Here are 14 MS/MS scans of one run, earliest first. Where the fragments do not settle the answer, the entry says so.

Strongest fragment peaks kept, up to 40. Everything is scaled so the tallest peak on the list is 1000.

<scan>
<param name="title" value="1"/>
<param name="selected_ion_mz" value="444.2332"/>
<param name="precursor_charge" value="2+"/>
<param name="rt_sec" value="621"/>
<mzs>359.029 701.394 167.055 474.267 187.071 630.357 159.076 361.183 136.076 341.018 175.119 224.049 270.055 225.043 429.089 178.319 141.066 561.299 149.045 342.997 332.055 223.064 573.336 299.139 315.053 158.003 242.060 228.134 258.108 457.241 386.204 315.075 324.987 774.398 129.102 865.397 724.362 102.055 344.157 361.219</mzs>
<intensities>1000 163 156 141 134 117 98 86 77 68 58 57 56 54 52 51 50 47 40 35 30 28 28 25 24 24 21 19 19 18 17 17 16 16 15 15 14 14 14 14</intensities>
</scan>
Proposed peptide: GEAGVIGER
Assignment confidence: confident
PTMs: none
Elemental formula: C36H62N12O14
Share of listed intensity explained: 31%
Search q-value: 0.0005
Species: Homo sapiens
Residues the ladder does not order: G1-E2, G7-E8
Annotation: immonium E at 102.055, a2 at 159.076, y1 at 175.119, b2 at 187.071, int AGV at 228.134, b3 at 258.108, y3-NH3 at 344.157, y3 at 361.183, y4-NH3 at 457.241, y4 at 474.267, y5 at 573.336, y6 at 630.357, y7 at 701.394

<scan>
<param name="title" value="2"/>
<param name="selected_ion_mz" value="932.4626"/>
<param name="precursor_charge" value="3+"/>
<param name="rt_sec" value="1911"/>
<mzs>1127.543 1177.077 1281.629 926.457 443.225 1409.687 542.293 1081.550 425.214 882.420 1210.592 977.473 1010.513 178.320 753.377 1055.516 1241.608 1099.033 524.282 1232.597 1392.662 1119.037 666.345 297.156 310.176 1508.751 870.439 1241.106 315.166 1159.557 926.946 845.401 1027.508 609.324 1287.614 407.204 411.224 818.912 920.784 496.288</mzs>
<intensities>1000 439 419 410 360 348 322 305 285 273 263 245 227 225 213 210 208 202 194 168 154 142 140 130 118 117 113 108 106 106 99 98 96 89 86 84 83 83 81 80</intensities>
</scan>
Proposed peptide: EGKQVGSGVTTDQVQAEAKESGPTTYK
Assignment confidence: confident
PTMs: none
Elemental formula: C117H191N33O46
Share of listed intensity explained: 93%
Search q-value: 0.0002
Residues the ladder does not order: E1-G2, G8-V9, T11-D12, P23-T24, Y26-K27
Annotation: b3-H2O at 297.156, y2 at 310.176, b3 at 315.166, y3 at 411.224, b4-H2O at 425.214, b4 at 443.225, b5-H2O at 524.282, b5 at 542.293, y5 at 609.324, y6 at 666.345, y7 at 753.377, y15++ at 818.912, y25+++ at 870.439, y8 at 882.420, prec-H2O+++ at 926.457, y17++ at 926.946, y18++ at 977.473, y9 at 1010.513, b11-NH3 at 1027.508, y20++ at 1055.516, y10 at 1081.550, y21++ at 1099.033, y22-NH3++ at 1119.037, y22++ at 1127.543, b12 at 1159.557, y23++ at 1177.077, y11 at 1210.592, y24-NH3++ at 1232.597, y24++ at 1241.106, y24++ 13C at 1241.608, y12 at 1281.629, b13 at 1287.614, y13-NH3 at 1392.662, y13 at 1409.687, y14 at 1508.751

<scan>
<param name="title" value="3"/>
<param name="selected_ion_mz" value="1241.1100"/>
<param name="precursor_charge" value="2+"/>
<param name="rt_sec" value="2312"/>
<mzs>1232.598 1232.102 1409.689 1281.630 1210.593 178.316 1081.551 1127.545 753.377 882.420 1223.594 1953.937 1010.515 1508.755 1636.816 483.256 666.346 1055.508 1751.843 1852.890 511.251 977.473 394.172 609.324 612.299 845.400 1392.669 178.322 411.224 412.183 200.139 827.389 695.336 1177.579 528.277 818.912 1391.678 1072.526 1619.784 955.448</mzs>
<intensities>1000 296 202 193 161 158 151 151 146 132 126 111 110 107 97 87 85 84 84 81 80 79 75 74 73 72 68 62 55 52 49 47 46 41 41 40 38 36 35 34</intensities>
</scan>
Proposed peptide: QVGSGVTTDQVQAEAKESGPTTYK
Assignment confidence: confident
PTMs: none
Elemental formula: C104H169N29O41
Share of listed intensity explained: 87%
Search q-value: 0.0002
Residues the ladder does not order: Q1-V2, G3-S4, G5-V6, P20-T21, T22-K24
Annotation: a2 at 200.139, y3 at 411.224, b5-NH3 at 412.183, b6-NH3 at 511.251, b6 at 528.277, y5 at 609.324, b7-NH3 at 612.299, y6 at 666.346, y7 at 753.377, y15++ at 818.912, b9-H2O at 827.389, b9 at 845.400, y8 at 882.420, b10-H2O at 955.448, y18++ at 977.473, y9 at 1010.515, y20++ at 1055.508, b11 at 1072.526, y10 at 1081.551, y22++ at 1127.545, y11 at 1210.593, prec-H2O++ at 1232.102, prec-NH3++ at 1232.598, y12 at 1281.630, y13-H2O at 1391.678, y13-NH3 at 1392.669, y13 at 1409.689, y14 at 1508.755, y15-NH3 at 1619.784, y15 at 1636.816, y16 at 1751.843, y17 at 1852.890, y18 at 1953.937

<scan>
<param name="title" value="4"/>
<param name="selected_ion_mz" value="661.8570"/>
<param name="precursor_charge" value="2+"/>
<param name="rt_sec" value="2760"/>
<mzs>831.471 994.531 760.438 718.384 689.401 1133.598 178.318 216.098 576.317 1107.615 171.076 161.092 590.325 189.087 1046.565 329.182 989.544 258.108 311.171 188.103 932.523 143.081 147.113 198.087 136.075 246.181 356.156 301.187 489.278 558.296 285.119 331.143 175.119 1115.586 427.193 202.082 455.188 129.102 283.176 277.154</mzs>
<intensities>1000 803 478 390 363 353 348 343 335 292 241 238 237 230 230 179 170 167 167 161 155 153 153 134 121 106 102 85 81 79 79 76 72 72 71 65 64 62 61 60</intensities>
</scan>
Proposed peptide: NTLYLQTNSLR
Assignment confidence: confident
PTMs: none
Elemental formula: C57H95N17O19
Share of listed intensity explained: 49%
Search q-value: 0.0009
Species: Homo sapiens
Residues the ladder does not order: N1-T2, N8-L10
Annotation: immonium Y at 136.075, y1 at 175.119, a2 at 188.103, b2-H2O at 198.087, int NS at 202.082, b2 at 216.098, int LY at 277.154, a3 at 301.187, b3-H2O at 311.171, b3 at 329.182, y4 at 489.278, y5 at 590.325, y6 at 718.384, y7 at 831.471, y8 at 994.531, y9 at 1107.615
Another precursor seems to contribute: STSGGTAALGC(cam)LVK, charge 2, m/z 661.34; its peaks: y1 at 147.113, b2 at 189.087, y2 at 246.181, y5 at 576.317, y6 at 689.401, y7 at 760.438, y9 at 932.523, y10 at 989.544, y11 at 1046.565, y12 at 1133.598

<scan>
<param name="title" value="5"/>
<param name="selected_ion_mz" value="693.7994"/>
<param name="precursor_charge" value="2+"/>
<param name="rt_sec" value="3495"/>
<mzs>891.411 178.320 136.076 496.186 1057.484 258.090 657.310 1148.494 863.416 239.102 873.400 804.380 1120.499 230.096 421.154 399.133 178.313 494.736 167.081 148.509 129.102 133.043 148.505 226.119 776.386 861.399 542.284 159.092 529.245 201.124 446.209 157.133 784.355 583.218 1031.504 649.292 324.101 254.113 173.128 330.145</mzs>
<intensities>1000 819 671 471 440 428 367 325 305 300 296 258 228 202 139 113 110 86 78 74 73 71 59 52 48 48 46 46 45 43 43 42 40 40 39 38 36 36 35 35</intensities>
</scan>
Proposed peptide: WRAQDFSPC(cam)YG
Assignment confidence: confident
PTMs: carbamidomethylation on C9
Elemental formula: C62H83N17O18S
Share of listed intensity explained: 72%
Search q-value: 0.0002
Species: Homo sapiens
Residues the ladder does not order: W1-Q4, Y10-G11
Annotation: immonium C(cam) at 133.043, immonium Y at 136.076, immonium W at 159.092, int PC(cam)-CO at 230.096, y2 at 239.102, int PC(cam) at 258.090, int C(cam)Y at 324.101, y3 at 399.133, int PC(cam)Y at 421.154, b7++ at 446.209, b8++ at 494.736, y4 at 496.186, b4 at 542.284, y5 at 583.218, b5 at 657.310, a6 at 776.386, b6 at 804.380, a7 at 863.416, b7-H2O at 873.400, b7 at 891.411, a9 at 1120.499, b9 at 1148.494

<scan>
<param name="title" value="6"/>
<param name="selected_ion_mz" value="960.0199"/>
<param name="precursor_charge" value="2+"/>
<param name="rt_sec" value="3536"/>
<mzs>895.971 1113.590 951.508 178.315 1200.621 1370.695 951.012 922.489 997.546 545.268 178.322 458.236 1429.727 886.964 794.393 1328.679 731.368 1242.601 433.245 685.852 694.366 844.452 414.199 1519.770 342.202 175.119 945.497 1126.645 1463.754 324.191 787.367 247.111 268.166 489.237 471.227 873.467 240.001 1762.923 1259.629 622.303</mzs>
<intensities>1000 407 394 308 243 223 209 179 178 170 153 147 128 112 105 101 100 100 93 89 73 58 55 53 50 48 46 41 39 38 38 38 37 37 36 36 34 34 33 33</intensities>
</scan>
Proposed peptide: VSVFVPPRDGFFGNPRK
Assignment confidence: fairly confident
PTMs: none
Elemental formula: C90H135N25O22
Share of listed intensity explained: 31%
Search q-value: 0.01
Residues the ladder does not order: V1-F4, P6-D9, G10-N14, P15-R16
Annotation: b3-H2O at 268.166, b4 at 433.245, y12-NH3++ at 685.852, y12++ at 694.366, b16++ at 886.964, y8 at 922.489, prec-H2O++ at 951.012, prec-NH3++ at 951.508, b9 at 997.546, y12-NH3 at 1370.695, b14 at 1519.770

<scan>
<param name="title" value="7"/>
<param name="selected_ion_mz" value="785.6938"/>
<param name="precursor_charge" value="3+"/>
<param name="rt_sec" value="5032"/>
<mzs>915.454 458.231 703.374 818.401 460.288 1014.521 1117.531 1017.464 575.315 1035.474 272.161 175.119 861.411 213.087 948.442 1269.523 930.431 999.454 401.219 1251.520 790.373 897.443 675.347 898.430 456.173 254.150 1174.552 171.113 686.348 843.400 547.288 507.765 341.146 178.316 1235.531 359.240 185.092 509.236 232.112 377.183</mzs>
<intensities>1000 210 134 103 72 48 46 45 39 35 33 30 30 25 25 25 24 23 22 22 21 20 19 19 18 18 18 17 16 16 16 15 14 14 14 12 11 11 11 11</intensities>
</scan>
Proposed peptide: GLTFQQNASSM(ox)C(cam)VPDQDTAIR
Assignment confidence: confident
PTMs: oxidation on M11 and carbamidomethylation on C12
Elemental formula: C96H155N29O36S2
Share of listed intensity explained: 90%
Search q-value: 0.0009
Residues the ladder does not order: G1-L2, F4-Q5, N7-M11, A19-I20
Annotation: b2 at 171.113, y1 at 175.119, int PD-CO at 185.092, int PD at 213.087, b3-H2O at 254.150, b3 at 272.161, int PDQ at 341.146, y3 at 359.240, int TFQ at 377.183, b4-H2O at 401.219, int PDQD at 456.173, y8++ at 458.231, y4 at 460.288, y9++ at 507.765, b5 at 547.288, y5 at 575.315, b6 at 675.347, y6-NH3 at 686.348, y6 at 703.374, y7 at 818.401, b8-NH3 at 843.400, y8-H2O at 897.443, y8-NH3 at 898.430, y8 at 915.454, b9-NH3 at 930.431, y9 at 1014.521, b10-NH3 at 1017.464, b11-CH4SO at 1117.531, y10 at 1174.552

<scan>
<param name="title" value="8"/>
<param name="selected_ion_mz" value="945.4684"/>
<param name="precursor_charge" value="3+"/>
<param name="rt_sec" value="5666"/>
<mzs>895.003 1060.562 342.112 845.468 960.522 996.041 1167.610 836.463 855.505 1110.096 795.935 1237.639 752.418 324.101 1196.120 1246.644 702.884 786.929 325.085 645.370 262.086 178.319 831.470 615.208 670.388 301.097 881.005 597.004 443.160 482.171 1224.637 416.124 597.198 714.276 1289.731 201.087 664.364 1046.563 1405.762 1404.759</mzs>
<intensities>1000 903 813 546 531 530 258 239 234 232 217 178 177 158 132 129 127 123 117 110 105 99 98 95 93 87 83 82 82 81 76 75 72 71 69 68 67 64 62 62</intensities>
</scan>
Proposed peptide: TIDRLAGKPTHINVSVVM(ox)AEADGTC(cam)Y
Assignment confidence: tentative
Annotation: y2-H2O at 324.101, y2 at 342.112, y3 at 443.160, y4-H2O at 482.171, y5-H2O at 597.198, y5 at 615.208, b6 at 670.388, b8 at 855.505

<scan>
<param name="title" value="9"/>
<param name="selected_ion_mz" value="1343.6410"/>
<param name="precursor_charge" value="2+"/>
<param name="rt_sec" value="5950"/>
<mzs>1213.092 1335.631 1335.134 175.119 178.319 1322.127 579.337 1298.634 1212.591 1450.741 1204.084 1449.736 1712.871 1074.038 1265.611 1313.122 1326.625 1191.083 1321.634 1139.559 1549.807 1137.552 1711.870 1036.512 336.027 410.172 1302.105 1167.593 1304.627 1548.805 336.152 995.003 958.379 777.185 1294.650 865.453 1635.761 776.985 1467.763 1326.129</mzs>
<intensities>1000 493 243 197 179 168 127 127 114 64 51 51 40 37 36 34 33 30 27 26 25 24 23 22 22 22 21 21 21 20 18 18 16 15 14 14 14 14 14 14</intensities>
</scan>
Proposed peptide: FDFMGTC(cam)VYVLAQTC(cam)GTRPGLHR
Assignment confidence: tentative
Annotation: y1 at 175.119, b3 at 410.172, y5 at 579.337, b8 at 958.379, y9-NH3 at 1036.512, y10-NH3 at 1137.552, y21-NH3++ at 1204.084, y21++ at 1212.591, y11-NH3 at 1265.611, prec-NH3++ at 1335.134, prec-NH3++ 13C at 1335.631, y13-NH3 at 1449.736, y13-NH3 13C at 1450.741, y14-NH3 at 1548.805, y14-NH3 13C at 1549.807, y15-NH3 at 1711.870, y15-NH3 13C at 1712.871

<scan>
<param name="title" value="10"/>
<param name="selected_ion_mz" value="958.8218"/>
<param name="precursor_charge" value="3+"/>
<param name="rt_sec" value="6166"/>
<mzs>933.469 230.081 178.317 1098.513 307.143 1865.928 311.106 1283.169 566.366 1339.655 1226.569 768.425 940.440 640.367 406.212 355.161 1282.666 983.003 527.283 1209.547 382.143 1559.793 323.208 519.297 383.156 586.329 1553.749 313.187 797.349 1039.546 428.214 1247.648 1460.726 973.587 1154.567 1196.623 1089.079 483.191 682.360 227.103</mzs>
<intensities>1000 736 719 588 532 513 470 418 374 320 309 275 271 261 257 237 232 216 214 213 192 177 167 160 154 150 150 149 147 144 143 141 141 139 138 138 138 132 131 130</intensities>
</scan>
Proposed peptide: YM(ox)ATSQVLVPSKDVLQGTEEYLVC(cam)K
Assignment confidence: fairly confident
PTMs: oxidation on M2 and carbamidomethylation on C24
Elemental formula: C126H204N30O42S2
Share of listed intensity explained: 67%
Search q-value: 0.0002
Residues the ladder does not order: Y1-M2, S5-Q6, P10-K12, D13-V14, G17-T18, C24-K25
Annotation: y2 at 307.143, b2 at 311.106, int PSK at 313.187, b3 at 382.143, y3 at 406.212, int PSKD at 428.214, b4 at 483.191, y4 at 519.297, int PSKDV at 527.283, int PSKDVL at 640.367, y5 at 682.360, b7 at 797.349, y16++ at 933.469, y7 at 940.440, y17++ at 983.003, y18++ at 1039.546, y19++ at 1089.079, y9 at 1098.513, y21++ at 1196.623, y10-NH3 at 1209.547, y10 at 1226.569, y23++ at 1282.666, y23++ 13C at 1283.169, y11 at 1339.655, y13 at 1553.749, y16 at 1865.928

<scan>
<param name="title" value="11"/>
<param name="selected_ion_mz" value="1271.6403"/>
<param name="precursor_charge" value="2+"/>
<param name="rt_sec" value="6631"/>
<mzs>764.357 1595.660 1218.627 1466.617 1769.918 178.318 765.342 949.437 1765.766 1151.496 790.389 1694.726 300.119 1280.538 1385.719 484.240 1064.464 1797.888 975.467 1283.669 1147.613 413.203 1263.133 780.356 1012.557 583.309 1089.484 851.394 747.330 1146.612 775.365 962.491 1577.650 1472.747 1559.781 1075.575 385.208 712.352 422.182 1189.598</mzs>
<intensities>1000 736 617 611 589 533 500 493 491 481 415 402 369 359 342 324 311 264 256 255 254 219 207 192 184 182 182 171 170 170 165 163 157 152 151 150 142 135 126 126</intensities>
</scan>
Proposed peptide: LGEFWLGNDNIHALTAQGTSELR
Assignment confidence: tentative
Annotation: y9 at 962.491, y10 at 1075.575, y11 at 1146.612, prec-NH3++ at 1263.133, y12 at 1283.669

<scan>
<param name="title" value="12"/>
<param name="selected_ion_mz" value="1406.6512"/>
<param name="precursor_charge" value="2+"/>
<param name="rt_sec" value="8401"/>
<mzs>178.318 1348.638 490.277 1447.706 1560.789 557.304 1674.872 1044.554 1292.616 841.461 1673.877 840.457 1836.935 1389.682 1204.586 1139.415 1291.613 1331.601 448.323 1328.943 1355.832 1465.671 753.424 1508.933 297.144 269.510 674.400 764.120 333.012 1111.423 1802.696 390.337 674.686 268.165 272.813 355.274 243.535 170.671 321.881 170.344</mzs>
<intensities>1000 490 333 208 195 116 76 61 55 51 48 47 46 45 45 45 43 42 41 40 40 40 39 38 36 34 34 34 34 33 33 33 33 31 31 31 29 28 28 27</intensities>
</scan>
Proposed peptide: FDFM(ox)GTC(cam)TYLLVGSC(cam)GQNAALPAFR
Assignment confidence: fairly confident
PTMs: oxidation on M4, carbamidomethylation on C7 and carbamidomethylation on C15
Elemental formula: C124H186N32O37S3
Share of listed intensity explained: 48%
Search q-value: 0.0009
Species: Homo sapiens
Residues the ladder does not order: F1-T8, G16-A19, A20-L21, P22-R25
Annotation: y4 at 490.277, y6 at 674.400, y10 at 1044.554, a9 at 1111.423, b9 at 1139.415, y11 at 1204.586, y12 at 1291.613, y12 13C at 1292.616, y13-NH3 at 1331.601, y13 at 1348.638, y14 at 1447.706, y15 at 1560.789, y16 at 1673.877, y16 13C at 1674.872, y17 at 1836.935

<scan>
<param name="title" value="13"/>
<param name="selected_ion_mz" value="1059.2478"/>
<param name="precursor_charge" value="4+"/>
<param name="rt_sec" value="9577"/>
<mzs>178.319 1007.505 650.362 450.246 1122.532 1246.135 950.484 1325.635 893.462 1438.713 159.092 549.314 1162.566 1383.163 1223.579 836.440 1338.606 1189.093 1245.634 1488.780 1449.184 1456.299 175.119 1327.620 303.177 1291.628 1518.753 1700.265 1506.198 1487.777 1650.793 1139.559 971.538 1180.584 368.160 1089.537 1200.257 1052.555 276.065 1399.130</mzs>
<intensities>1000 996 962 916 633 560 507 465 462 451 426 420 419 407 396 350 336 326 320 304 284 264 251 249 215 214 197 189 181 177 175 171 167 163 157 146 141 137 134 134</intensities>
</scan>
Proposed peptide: GYFLSGWHTIYLPDC(cam)RPLTVLC(cam)DMDTDGGGWTVFQR
Assignment confidence: confident
PTMs: carbamidomethylation on C15 and carbamidomethylation on C22
Elemental formula: C191H277N49O55S3
Share of listed intensity explained: 75%
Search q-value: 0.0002
Species: Homo sapiens
Residues the ladder does not order: G1-F3, L4-I10, P13-D14, C15-T19, C22-D23
Annotation: immonium W at 159.092, y1 at 175.119, int DC(cam) at 276.065, y2 at 303.177, b3 at 368.160, y3 at 450.246, y4 at 549.314, y5 at 650.362, y6 at 836.440, y7 at 893.462, y8 at 950.484, y9 at 1007.505, y10 at 1122.532, b19++ at 1139.559, b10 at 1162.566, b20-NH3++ at 1180.584, b20++ at 1189.093, y11 at 1223.579, b21++ at 1245.634, b21++ 13C at 1246.135, b11 at 1325.635, y12 at 1338.606, b23++ at 1383.163, b12 at 1438.713, b25++ at 1506.198, b14 at 1650.793

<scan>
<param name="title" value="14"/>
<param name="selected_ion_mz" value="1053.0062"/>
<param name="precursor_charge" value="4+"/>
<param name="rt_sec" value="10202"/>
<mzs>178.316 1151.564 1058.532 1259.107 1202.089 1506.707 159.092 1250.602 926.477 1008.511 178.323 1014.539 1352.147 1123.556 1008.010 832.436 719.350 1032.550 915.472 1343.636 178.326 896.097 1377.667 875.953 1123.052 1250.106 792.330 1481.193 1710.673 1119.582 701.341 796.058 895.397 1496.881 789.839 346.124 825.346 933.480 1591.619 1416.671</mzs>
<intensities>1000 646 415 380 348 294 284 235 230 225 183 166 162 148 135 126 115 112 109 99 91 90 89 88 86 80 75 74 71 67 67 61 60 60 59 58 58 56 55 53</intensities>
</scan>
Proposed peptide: YFAHSILTVSEEEWNTGETYTC(cam)VVAHEALPNRVTER
Assignment confidence: fairly confident
PTMs: carbamidomethylation on C22
Elemental formula: C185H278N50O61S
Share of listed intensity explained: 73%
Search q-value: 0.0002
Species: Homo sapiens
Residues the ladder does not order: Y1-I6, C22-R36
Annotation: immonium W at 159.092, int SEE at 346.124, b6-H2O at 701.341, b6 at 719.350, b7 at 832.436, y15++ at 875.953, b8-H2O at 915.472, y16++ at 926.477, b8 at 933.480, y17++ at 1008.010, y17++ 13C at 1008.511, b9-H2O at 1014.539, b9 at 1032.550, y18++ at 1058.532, b10 at 1119.582, y19++ at 1123.052, y19++ 13C at 1123.556, y20++ at 1151.564, y21++ at 1202.089, y22-H2O++ at 1250.106, y22-NH3++ at 1250.602, y22++ at 1259.107, y23-NH3++ at 1343.636, y23++ at 1352.147, b12 at 1377.667, y24++ at 1416.671, y25++ at 1481.193, b13 at 1506.707

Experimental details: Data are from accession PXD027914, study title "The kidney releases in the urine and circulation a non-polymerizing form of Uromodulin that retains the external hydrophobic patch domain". Source species: Homo sapiens. Experimental condition: method: Orbitrap Fusion Lumos, trypsin digest, EThcD. Proteins were cut into peptides with trypsin. How were the ions fragmented? By HCD.